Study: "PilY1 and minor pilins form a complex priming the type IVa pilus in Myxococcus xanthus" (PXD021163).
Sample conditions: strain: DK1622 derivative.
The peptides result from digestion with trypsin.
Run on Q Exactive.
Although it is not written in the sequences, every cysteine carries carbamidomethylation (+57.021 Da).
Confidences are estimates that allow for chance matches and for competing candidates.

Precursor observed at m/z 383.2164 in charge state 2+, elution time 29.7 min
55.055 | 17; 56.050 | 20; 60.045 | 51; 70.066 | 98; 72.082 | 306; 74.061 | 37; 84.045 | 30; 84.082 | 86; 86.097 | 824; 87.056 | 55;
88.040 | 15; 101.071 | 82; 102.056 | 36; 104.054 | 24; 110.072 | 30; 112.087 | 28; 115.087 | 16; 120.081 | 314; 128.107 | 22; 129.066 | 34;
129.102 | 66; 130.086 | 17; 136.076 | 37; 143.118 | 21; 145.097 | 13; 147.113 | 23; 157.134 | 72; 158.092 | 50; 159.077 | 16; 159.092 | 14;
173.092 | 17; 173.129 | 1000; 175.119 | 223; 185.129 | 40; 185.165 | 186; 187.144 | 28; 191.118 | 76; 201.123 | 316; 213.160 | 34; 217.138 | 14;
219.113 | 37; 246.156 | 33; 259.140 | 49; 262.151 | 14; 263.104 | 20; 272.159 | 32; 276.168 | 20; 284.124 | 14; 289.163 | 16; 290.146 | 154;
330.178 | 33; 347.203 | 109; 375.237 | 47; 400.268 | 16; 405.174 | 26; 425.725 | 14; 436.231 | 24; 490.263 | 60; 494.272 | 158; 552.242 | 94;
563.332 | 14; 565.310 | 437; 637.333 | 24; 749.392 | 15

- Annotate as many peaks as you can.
  * 173.129 = a2
* 86.097 = Imm-L/I
* 565.310 = y5
* 201.123 = b2
* 120.081 = Imm-F
* 175.119 = y1
* 494.272 = y4
* 347.203 = y3
* 191.118 = int(AF-CO)
* 157.134 = int(LA-CO)
* 490.263 = b5
* 60.045 = a1
* 158.092 = y1-NH3
* 259.140 = y2-NH3
* 185.129 = int(LA)
* 219.113 = int(AF)
* 74.061 = Imm-T
* 330.178 = y3-NH3
* 272.159 = b3
* 112.087 = Imm-R-NH3
* 276.168 = y2
* 173.092 = int(AT)
* 145.097 = int(AT-CO)

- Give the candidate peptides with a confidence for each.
  SLAFATR (prob. 0.99)

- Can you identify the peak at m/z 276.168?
  The peak at m/z 276.168 is assigned to y2, which represents the last 2 residues (TR), charge 1+.

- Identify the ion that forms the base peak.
  The peak at m/z 173.129 is assigned to a2, which represents the first 2 residues (SL), charge 1+, minus CO.

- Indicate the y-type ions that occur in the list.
  y1, y2, y3, y4 and y5.

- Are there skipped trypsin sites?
  No missed sites.